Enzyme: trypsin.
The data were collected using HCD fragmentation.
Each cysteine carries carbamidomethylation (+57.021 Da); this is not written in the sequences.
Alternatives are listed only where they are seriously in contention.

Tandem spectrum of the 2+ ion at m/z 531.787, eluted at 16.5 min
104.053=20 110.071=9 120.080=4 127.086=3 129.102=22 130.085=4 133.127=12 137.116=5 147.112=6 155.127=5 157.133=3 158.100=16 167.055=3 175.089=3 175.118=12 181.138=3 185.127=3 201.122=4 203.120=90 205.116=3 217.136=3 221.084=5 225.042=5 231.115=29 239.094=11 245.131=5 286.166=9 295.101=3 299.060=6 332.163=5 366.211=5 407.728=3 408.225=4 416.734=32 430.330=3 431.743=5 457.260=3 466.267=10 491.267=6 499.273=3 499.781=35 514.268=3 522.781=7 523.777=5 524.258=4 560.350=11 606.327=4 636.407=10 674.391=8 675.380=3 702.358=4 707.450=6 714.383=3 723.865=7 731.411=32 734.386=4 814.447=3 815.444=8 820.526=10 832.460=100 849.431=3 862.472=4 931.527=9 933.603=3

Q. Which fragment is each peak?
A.
104.05,imm(M)
175.12,y1
201.12,int(VT)
203.12,a2
231.12,b2
332.16,b3
366.21,y7^2+
407.73,y8-H2O^2+
408.23,y8-NH3^2+
416.73,y8^2+
457.26,y9-H2O^2+
466.27,y9^2+
522.78,parent-H2O^2+
560.35,y5
674.39,y6
714.38,y7-NH3
731.41,y7
814.45,y8-H2O
832.46,y8
931.53,y9

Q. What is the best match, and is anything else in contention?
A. MVTGNGSLKR - almost certain, 99%